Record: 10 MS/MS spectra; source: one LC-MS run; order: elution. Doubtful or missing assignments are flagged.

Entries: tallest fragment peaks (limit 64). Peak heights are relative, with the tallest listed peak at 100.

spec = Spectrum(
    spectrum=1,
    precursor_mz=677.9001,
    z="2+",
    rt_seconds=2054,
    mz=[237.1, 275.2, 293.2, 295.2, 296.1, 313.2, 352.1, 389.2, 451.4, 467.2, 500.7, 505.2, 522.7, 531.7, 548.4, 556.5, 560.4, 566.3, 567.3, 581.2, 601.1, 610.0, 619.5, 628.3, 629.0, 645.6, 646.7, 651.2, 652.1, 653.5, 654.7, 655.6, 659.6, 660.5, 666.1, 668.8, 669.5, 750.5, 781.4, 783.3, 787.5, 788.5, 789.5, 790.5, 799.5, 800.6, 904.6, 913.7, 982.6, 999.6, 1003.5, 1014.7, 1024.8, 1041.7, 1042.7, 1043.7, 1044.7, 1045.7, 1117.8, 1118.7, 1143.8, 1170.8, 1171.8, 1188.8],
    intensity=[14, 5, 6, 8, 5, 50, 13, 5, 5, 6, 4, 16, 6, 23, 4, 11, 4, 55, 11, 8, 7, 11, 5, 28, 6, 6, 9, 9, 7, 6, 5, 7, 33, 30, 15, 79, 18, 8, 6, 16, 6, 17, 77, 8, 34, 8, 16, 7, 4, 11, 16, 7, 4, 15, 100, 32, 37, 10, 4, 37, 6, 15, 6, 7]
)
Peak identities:
1042.7  b9
668.8  precursor-18^2
313.2  y2
799.5  y6
1043.7  b9 iso1
531.7  y8^2
1170.8  b10
352.1  y5^2
556.5  b5
800.6  y6 iso1
295.2  y2-18
913.7  b8
1014.7  a9
781.4  y6-18
1171.8  b10 iso1
1143.8  y9-18
293.2  b3
653.5  b6
275.2  b3-18
1024.8  b9-18
Peptide call: GK[Label:13C(6)15N(2)]VPR[Label:13C(6)15N(4)]PIFEQR[Label:13C(6)15N(4)]
Posterior probability: 99%
Formula: C42[13C]18H99N9[15N]10O15; Explained intensity: 40%; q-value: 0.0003; Protein match: Trigger factor (tig, A6QHK9); Protein's organism: Staphylococcus aureus; Neutral mass: 1353.786 Da; Order taken from the database: G1-V3, P4-R5, I7-F8

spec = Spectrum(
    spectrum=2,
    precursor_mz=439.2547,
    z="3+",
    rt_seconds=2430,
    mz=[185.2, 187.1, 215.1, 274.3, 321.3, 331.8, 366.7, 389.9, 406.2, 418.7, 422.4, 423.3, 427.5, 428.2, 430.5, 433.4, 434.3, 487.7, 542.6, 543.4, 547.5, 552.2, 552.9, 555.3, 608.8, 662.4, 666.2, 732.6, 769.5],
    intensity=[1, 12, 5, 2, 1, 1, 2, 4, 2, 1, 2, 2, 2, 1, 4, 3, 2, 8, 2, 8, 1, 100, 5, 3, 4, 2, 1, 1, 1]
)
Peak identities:
555.3  b4
662.4  y5
Peptide call: R[Label:13C(6)15N(4)]MEQVDLIK[Label:13C(6)15N(2)]R[Label:13C(6)15N(4)]
Posterior probability: 90%
Formula: C36[13C]18H98N8[15N]10O16S; Explained intensity: 3%; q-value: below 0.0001; Protein match: HTH-type transcriptional regulator MgrA (mgrA, P0C1S0); Protein's organism: Staphylococcus aureus; Neutral mass: 1314.742 Da; Order taken from the database: R1-Q4, D6-R10

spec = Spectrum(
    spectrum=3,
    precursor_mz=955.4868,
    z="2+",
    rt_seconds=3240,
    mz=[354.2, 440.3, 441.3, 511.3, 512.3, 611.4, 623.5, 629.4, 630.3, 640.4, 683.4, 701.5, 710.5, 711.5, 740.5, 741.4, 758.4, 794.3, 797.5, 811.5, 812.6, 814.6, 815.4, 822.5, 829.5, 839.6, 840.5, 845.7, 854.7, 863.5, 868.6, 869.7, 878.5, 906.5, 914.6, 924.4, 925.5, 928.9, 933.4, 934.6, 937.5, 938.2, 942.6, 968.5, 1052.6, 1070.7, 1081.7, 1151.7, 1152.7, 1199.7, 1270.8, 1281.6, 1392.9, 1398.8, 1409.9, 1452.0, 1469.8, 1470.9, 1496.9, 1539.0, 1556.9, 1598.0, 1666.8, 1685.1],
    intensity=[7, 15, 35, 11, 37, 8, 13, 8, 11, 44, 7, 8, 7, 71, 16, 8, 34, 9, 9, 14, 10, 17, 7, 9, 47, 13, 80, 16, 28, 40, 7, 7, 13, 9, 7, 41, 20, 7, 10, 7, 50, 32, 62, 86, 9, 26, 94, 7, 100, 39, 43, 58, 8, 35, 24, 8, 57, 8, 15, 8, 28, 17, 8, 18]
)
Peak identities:
1152.7  y11
1081.7  y10
968.5  y9
840.5  y8
711.5  y7
942.6  b9
1281.6  y12
1469.8  b14
829.5  b8
640.4  y6
1270.8  b12
924.4  b9-18
863.5  y16^2
1199.7  b11
512.3  y5
1398.8  b13
441.3  y4
758.4  b7
1556.9  b15
854.7  y16-18^2
1070.7  b10
1409.9  y13
925.5  b9-18 iso1
1598.0  y15
740.5  b7-18
1496.9  y14
811.5  b8-18
623.5  y6-17
822.5  y8-18
1052.6  b10-18
611.4  b6-18
1666.8  b16-18
1470.9  b14 iso1
1452.0  b14-18
629.4  b6
354.2  y3
914.6  a9
Peptide call: AIQTSQEAIQEAQASQAK[Label:13C(6)15N(2)]
Posterior probability: 99%
Formula: C72[13C]6H132N22[15N]2O31; Explained intensity: 79%; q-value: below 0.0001; Protein match: Uncharacterized protein SAV0385 (SAV0385, P60854); Protein's organism: Staphylococcus aureus; Neutral mass: 1908.959 Da; Order taken from the database: A1-I2, Q16-K18

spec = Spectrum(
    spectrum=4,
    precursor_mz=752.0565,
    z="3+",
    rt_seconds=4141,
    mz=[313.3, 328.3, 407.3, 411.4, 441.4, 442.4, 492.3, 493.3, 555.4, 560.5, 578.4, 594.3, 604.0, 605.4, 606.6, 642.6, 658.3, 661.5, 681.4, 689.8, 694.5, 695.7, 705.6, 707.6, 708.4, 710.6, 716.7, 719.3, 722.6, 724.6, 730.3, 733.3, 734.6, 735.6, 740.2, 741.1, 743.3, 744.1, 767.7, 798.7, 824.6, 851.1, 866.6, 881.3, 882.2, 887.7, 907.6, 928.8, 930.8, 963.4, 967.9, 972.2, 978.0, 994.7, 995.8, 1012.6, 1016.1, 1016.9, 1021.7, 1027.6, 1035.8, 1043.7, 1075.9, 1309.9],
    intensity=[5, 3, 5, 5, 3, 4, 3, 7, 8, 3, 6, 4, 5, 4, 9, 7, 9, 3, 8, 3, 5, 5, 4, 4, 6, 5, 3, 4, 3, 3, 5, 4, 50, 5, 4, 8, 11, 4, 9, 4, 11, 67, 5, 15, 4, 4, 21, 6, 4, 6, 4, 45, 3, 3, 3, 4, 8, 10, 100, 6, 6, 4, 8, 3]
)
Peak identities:
881.3  y16^2
824.6  y15^2
767.7  y14^2
1016.1  y19^2
604.0  y11^2
661.5  y12^2
Peptide call: SK[Label:13C(6)15N(2)]GNVINPDDIVQSHGADTLR[Label:13C(6)15N(4)]
Posterior probability: 85%
Formula: C81[13C]12H154N24[15N]6O34; Explained intensity: 9%; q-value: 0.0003; Protein match: Leucine--tRNA ligase (leuS, A6QHU1); Protein's organism: Staphylococcus aureus; Neutral mass: 2253.148 Da; Order taken from the database: S1-K2, G3-V5, P8-D9, I11-R21

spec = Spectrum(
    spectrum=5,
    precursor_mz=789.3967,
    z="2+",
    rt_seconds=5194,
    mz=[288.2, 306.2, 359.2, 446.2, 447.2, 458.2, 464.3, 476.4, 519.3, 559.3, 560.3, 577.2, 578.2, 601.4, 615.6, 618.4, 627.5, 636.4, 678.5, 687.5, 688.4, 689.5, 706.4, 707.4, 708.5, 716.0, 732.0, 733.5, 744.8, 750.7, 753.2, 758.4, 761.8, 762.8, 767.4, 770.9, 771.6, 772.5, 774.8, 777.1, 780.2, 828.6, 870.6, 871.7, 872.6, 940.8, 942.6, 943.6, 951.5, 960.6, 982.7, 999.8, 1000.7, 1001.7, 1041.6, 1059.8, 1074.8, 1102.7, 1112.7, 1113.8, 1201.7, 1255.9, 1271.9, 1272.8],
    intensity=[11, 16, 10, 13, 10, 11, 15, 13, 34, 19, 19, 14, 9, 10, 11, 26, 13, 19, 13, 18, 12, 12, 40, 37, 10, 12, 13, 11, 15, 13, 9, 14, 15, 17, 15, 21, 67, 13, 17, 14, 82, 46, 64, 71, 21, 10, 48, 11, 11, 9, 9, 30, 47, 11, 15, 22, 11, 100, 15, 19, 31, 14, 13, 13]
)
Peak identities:
1102.7  y9
780.2  precursor-18^2
942.6  y8
828.6  y7
519.3  y4
1201.7  y10
618.4  y5 or b6-18
1059.8  b10
636.4  b6
687.5  y12^2
306.2  b3
1041.6  b10-18
476.4  b5
943.6  y8 iso1
288.2  b3-18
601.4  y5-17 or y10^2
359.2  b4-18
960.6  b9
Peptide call: GFTAVC[Carbamidomethyl]NPLVNSYK[Label:13C(6)15N(2)]
Posterior probability: 99%
Formula: C64[13C]6H108N16[15N]2O21S; Explained intensity: 37%; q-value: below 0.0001; Neutral mass: 1576.779 Da; Order taken from the database: G1-F2, P8-L9, N11-K14

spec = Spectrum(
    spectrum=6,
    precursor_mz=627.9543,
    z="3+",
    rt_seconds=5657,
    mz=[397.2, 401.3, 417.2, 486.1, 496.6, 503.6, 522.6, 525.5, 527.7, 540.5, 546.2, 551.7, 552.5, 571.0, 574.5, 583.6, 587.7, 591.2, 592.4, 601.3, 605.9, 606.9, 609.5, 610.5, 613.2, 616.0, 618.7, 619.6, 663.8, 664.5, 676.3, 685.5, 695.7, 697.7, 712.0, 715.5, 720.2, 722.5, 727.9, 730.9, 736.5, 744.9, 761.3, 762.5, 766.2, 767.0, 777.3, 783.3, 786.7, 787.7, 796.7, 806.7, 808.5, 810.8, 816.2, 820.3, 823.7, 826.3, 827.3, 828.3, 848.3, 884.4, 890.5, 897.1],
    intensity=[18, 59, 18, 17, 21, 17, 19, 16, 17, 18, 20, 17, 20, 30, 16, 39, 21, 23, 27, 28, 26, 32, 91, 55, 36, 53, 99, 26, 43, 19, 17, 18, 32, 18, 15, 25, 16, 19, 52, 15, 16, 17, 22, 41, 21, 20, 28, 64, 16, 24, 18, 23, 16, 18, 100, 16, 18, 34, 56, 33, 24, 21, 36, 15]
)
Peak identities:
609.5  b11^2
762.5  y6
890.5  y8
525.5  b9^2
Peptide call: EFNVEC[Carbamidomethyl]NVGAPMVSYR[Label:13C(6)15N(4)]
Posterior probability: 45%
Neutral mass: 1880.841 Da

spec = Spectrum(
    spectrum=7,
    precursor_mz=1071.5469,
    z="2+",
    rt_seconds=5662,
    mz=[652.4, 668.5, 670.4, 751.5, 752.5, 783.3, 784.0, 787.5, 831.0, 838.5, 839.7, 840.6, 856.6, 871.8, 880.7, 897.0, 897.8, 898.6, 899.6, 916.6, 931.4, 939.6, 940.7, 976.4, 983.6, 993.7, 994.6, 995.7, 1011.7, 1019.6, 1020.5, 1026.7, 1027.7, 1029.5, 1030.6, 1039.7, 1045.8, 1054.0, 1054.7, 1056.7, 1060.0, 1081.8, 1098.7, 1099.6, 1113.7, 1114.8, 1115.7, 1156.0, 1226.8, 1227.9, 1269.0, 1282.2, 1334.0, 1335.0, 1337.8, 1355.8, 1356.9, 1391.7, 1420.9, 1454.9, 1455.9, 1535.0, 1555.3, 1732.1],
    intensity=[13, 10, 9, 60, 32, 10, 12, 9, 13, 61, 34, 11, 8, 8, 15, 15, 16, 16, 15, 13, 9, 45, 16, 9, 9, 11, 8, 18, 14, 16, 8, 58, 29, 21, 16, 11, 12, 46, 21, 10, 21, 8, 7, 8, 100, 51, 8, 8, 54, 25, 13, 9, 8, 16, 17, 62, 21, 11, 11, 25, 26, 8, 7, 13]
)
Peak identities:
1113.7  y11
1355.8  y13
838.5  y8
751.5  y7
1026.7  y10
1226.8  y12
1114.8  y11 iso1
939.6  y9
839.7  y8 iso1
752.5  y7 iso1
1027.7  y10 iso1
1455.9  y14 iso1
1454.9  y14
1227.9  y12 iso1
1356.9  y13 iso1
1029.5  b10
1337.8  y13-18
1030.6  b10 iso1
940.7  y9 iso1
1011.7  b10-18
916.6  b9
1391.7  b14
670.4  b7-18
787.5  b8
1099.6  b11-17
1098.7  b11-18
Peptide call: LSTGDDVVELSSTSPEIGTVK[Label:13C(6)15N(2)]
Posterior probability: 90%
Formula: C84[13C]6H152N20[15N]2O37; Explained intensity: 63%; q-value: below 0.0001; Neutral mass: 2141.079 Da; Order taken from the database: L1-V7, P15-K21

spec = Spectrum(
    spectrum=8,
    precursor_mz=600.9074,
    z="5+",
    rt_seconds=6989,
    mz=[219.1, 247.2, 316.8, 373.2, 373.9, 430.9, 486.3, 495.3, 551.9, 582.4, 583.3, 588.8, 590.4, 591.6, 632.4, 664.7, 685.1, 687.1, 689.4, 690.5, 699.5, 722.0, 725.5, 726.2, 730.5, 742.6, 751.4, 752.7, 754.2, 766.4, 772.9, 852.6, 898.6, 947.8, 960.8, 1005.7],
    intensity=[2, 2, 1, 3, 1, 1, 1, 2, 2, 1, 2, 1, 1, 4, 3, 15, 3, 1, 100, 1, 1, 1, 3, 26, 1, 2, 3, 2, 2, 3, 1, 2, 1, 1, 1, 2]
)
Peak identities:
766.4  y18^3
373.2  y5^2
632.4  y4
219.1  a2
247.2  b2
Peptide call: VFVEDDR[Label:13C(6)15N(4)]LTLVSLNK[Label:13C(6)15N(2)]DYDDLHFYR[Label:13C(6)15N(4)]
Posterior probability: 90%
Formula: C117[13C]18H202N24[15N]10O42; Explained intensity: 7%; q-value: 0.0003; Protein match: Phage cI-like repressor (NWMN_1921, A0A0H3KDZ7); Protein's organism: Staphylococcus aureus; Neutral mass: 2999.501 Da; Order taken from the database: V1-F2, V3-D6, R7-D19, H21-R24

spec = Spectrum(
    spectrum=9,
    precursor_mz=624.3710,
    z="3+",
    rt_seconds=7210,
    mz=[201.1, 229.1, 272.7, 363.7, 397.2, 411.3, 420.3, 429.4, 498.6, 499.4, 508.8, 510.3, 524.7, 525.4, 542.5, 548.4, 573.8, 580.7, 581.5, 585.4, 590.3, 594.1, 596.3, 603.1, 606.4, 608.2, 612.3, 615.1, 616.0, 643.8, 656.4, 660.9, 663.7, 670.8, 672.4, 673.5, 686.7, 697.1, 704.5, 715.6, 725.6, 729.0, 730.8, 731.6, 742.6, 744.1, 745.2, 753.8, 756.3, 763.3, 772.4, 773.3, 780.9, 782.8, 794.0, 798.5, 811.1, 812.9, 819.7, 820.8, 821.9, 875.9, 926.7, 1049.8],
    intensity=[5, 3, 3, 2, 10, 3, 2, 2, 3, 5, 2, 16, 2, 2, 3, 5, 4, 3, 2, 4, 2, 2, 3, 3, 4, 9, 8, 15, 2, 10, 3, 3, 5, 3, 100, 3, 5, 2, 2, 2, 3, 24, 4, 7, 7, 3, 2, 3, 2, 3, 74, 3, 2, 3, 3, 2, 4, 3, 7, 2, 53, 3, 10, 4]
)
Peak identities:
672.4  y12^2
772.4  y14^2
821.9  y15^2
729.0  y13^2
510.3  b5-18
643.8  y11^2
397.2  b4-18
608.2  y10^2
612.3  y5
499.4  y4
585.4  b6
1049.8  y9
744.1  b14^2
656.4  b7
725.6  y6
229.1  b2
525.4  y9^2
Peptide call: DIVSIGAR[Label:13C(6)15N(4)]PINLLNSLR[Label:13C(6)15N(4)]
Posterior probability: 99%
Formula: C69[13C]12H143N17[15N]8O24; Explained intensity: 66%; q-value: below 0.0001; Protein match: Phosphoribosylformylglycinamidine synthase subunit PurL (purL, A6QFS7); Protein's organism: Staphylococcus aureus; Neutral mass: 1870.091 Da; Order taken from the database: D1-I2, P9-N11, S15-R17

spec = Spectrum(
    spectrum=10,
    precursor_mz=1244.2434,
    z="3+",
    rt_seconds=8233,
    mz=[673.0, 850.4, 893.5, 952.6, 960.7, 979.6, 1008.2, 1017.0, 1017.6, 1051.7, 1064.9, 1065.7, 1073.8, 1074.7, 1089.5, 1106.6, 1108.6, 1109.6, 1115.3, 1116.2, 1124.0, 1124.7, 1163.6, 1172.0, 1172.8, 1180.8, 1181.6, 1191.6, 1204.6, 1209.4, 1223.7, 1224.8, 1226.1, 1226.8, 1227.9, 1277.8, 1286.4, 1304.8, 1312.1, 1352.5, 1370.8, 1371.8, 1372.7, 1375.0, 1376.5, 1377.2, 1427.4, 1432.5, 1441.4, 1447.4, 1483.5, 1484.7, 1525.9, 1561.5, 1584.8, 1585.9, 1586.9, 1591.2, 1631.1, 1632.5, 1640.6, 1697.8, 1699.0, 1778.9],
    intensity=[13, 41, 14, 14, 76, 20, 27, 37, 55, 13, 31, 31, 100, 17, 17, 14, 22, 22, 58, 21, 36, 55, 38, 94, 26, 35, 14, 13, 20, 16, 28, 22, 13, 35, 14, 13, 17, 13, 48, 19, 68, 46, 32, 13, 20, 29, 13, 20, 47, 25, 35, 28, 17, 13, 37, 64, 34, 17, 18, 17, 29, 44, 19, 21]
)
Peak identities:
1073.8  b18^2
960.7  b16^2
1370.8  y11
1124.7  b19^2
1017.6  b17^2
1312.1  b22^2
1441.4  b24^2
1371.8  y11 iso1
1697.8  y14
850.4  y7
1584.8  y13
1483.5  y12
1640.6  b28^2
1223.7  y10
1224.8  y10 iso1
1108.6  y9
1778.9  b30^2
979.6  y8
1376.5  b23^2
1699.0  y14 iso1
1352.5  y11-18
1591.2  b27^2
1191.6  b10
Peptide call: TEHNHDSQLEINN[Deamidated]EEELLTLFDEEGNEVLYR
Posterior probability: 25%
Also possible: TEHNHDSQLEIN[Deamidated]NEEELLTLFDEEGNEVLYR (confidence 25%); TEHNHDSQLEINNEEELLTLFDEEGNEVLYR as its M+1 isotope (confidence 20%); TEHN[Deamidated]HDSQLEINNEEELLTLFDEEGNEVLYR (confidence 10%)
Neutral mass: 3729.708 Da

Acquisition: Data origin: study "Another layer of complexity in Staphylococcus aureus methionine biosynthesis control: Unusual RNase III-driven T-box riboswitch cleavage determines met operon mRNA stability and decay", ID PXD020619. Sample organism: Staphylococcus aureus subsp. aureus str. Newman. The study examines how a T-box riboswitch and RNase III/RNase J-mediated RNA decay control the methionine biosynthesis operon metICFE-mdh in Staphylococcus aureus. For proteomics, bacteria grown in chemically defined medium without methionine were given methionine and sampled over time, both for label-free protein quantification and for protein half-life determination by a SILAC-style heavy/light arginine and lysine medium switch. The proteins had been digested by trypsin. MS2 fragmentation method: CID. Expect fragment mass errors of up to 0.5 m/z.